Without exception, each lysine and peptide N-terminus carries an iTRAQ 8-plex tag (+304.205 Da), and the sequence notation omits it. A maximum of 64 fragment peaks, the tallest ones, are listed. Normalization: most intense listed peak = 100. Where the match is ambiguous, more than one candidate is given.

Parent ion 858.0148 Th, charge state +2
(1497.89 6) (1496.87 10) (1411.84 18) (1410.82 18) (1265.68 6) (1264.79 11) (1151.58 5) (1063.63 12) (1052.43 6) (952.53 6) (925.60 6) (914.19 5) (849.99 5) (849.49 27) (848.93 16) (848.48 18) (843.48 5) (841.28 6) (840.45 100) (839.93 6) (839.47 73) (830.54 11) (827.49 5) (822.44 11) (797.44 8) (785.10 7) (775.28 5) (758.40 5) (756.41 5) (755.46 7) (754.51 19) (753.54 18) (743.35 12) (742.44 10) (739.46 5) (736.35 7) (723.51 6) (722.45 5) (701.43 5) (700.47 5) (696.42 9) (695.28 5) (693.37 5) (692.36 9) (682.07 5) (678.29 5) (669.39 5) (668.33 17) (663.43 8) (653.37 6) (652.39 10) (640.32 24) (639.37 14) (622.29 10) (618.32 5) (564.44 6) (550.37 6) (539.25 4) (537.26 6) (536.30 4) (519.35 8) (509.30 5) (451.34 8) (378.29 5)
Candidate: SFLSQGQVLK (confident)
Modifications: only the fixed ones
Precursor error: -5.1 ppm
Matched intensity: 29%
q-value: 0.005
Protein: ATP synthase peripheral stalk subunit OSCP, mitochondrial (ATP5PO, P48047)
Residues: 163-172
Species: Homo sapiens
Neutral mass: 1714.015 Da
Order not fixed by the main ion series: S1-F2, G6-Q7
Peaks accounted for:
(1497.89 6)(?) (1496.87 10)(?) (1411.84 18)(?) (1410.82 18)(?) (1265.68 6)(b9 isotope) (1264.79 11)(b9) (1151.58 5)(b8) (1063.63 12)(y7) (1052.43 6)(b7) (952.53 6)(?) (925.60 6)(?) (914.19 5)(?) (849.99 5)(?) (849.49 27)(?) (848.93 16)(parent-H2O++) (848.48 18)(y5) (843.48 5)(?) (841.28 6)(?) (840.45 100)(?) (839.93 6)(?) (839.47 73)(a5) (830.54 11)(y5-H2O) (827.49 5)(?) (822.44 11)(?) (797.44 8)(?) (785.10 7)(?) (775.28 5)(?) (758.40 5)(?) (756.41 5)(?) (755.46 7)(?) (754.51 19)(?) (753.54 18)(?) (743.35 12)(?) (742.44 10)(?) (739.46 5)(b4) (736.35 7)(?) (723.51 6)(?) (722.45 5)(b4-NH3) (701.43 5)(?) (700.47 5)(?) (696.42 9)(?) (695.28 5)(?) (693.37 5)(?) (692.36 9)(?) (682.07 5)(?) (678.29 5)(?) (669.39 5)(?) (668.33 17)(?) (663.43 8)(y3) (653.37 6)(?) (652.39 10)(b3) (640.32 24)(?) (639.37 14)(?) (622.29 10)(?) (618.32 5)(?) (564.44 6)(y2) (550.37 6)(?) (539.25 4)(b2) (537.26 6)(?) (536.30 4)(?) (519.35 8)(?) (509.30 5)(?) (451.34 8)(y1) (378.29 5)(?)

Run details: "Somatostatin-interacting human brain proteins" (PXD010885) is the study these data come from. The sample was sourced from Homo sapiens. Affinity capture interactome study identifying human brain proteins that bind somatostatin. Biotinylated SST28, SST14 and a truncated control peptide (SST14Δ7–10) were used as baits on streptavidin beads with frontal lobe extracts from three non-dementia brains; eluates were iTRAQ 8-plex labelled and pooled for relative quantitation. Streptavidin bead capture with biotinylated SST baits, acidic elution, TCEP reduction, 4-vinylpyridine alkylation, trypsin digestion, iTRAQ 8-plex labelling, pooled; C18 or high pH fractionation; nanoLC C18 on Orbitrap Fusion, SPS-MS3 (CID MS2, HCD MS3). The sample: material: brain frontal lobe extract; clinical group: non-dementia postmortem; extract: streptavidin affinity capture eluate with biotinylated somatostatin peptide baits; mixed baits: SST28, SST14, SST14Δ7–10 control. The sample was digested using trypsin. The measurements used Orbitrap Fusion ETD as the mass spectrometer and CID for fragmentation. Fragment masses are of low resolution, good to about 0.5 m/z.